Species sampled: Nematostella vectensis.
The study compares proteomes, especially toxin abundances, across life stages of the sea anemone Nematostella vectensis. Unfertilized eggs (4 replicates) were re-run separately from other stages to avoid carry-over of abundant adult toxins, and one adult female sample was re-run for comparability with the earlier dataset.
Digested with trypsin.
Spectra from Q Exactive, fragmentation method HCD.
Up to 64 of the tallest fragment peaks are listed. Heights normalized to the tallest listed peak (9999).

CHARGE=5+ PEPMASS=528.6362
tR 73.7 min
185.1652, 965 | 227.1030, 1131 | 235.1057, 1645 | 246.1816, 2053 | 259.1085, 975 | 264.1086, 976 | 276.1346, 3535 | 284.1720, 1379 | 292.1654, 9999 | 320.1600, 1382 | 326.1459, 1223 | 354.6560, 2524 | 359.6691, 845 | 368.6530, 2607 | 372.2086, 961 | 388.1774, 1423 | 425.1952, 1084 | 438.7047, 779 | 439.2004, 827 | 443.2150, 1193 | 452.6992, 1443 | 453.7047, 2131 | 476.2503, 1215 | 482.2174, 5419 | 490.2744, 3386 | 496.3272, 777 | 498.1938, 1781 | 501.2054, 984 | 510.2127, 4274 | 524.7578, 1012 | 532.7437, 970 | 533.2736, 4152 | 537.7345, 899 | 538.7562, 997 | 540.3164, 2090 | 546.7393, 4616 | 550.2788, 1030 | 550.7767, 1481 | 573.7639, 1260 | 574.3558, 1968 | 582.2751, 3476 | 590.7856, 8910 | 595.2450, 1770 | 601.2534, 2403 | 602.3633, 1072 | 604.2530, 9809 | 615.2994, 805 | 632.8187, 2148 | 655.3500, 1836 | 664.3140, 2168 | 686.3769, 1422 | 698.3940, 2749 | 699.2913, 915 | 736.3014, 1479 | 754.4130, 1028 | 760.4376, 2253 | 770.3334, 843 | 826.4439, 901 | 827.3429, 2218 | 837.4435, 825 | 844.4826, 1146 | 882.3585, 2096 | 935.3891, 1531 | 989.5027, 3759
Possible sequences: no confident match